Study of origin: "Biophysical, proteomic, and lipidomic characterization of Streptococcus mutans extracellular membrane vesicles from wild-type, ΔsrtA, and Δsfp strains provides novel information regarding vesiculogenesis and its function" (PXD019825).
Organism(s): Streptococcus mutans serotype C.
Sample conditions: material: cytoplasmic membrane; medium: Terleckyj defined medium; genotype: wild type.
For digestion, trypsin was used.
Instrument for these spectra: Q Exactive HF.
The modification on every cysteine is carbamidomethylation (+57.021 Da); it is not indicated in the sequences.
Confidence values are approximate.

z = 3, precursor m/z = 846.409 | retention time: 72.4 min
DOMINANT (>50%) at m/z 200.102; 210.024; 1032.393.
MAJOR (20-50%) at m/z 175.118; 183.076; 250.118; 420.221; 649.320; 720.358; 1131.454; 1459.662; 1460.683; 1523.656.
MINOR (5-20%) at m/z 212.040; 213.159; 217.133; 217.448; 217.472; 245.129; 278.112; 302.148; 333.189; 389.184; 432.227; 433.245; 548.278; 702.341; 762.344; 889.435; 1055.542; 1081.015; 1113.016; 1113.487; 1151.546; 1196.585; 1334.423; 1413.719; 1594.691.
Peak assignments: y1 +R (175.118) | y3 +QE (432.227) | y13 (1523.656) | y13 2+ (762.344) | y14 +A (1594.691) | y20 2+ (1113.016) | b2 +AQ (200.102) | y20-CH4SO 2+ (1081.015) | b2-NH3 (183.076) | int. PFG (302.148) | int. PFGS (389.184)
Peptide matches:
1. AQIPFGSIEAPAGEKEFM(+15.99)ADQER, probable
Formula: C110H169N29O38S
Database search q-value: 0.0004